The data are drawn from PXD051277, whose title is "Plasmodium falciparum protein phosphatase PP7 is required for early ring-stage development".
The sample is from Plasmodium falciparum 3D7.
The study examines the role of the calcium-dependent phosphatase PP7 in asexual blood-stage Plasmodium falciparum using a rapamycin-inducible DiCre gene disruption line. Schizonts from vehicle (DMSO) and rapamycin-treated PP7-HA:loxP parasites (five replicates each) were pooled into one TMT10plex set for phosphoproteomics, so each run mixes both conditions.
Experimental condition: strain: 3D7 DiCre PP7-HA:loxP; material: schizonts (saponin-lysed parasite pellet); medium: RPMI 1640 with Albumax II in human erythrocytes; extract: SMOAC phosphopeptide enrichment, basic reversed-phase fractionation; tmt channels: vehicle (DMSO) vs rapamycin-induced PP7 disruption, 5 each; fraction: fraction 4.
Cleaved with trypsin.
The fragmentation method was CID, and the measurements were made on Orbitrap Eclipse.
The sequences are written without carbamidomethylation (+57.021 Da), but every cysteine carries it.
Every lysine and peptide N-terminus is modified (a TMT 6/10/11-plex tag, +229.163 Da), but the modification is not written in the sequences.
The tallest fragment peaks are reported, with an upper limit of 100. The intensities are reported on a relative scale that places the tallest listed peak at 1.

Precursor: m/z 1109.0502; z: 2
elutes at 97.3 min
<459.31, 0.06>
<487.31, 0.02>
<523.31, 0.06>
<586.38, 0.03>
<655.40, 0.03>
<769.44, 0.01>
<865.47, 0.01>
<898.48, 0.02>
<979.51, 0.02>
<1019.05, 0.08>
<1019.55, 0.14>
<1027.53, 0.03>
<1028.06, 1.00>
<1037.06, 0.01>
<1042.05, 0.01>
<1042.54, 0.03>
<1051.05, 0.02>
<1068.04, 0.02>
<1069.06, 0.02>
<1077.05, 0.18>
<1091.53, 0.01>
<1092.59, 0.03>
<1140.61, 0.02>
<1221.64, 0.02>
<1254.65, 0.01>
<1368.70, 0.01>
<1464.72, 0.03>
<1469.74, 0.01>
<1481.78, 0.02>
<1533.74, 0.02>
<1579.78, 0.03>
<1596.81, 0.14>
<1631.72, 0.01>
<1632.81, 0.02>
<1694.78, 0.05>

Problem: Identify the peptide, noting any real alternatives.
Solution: SGLVS[+79.9663]NEELNNLDM[+15.9949]K (confidence 0.99)

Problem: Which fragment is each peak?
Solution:
  459.31 a3
  487.31 b3
  523.31 y2
  586.38 b4
  655.40 b5-H3PO4
  769.44 b6-H3PO4
  865.47 y5
  898.48 b7-H3PO4
  979.51 y6
  1027.53 b8-H3PO4
  1077.05 p-CH4SO^2+
  1092.59 y7
  1140.61 b9-H3PO4
  1221.64 y8
  1254.65 b10-H3PO4
  1368.70 b11-H3PO4
  1464.72 y10
  1481.78 b12-H3PO4
  1533.74 y11-H3PO4
  1596.81 b13-H3PO4
  1631.72 y11
  1632.81 y12-H3PO4
  1694.78 b13

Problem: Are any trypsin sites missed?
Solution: Count: 0.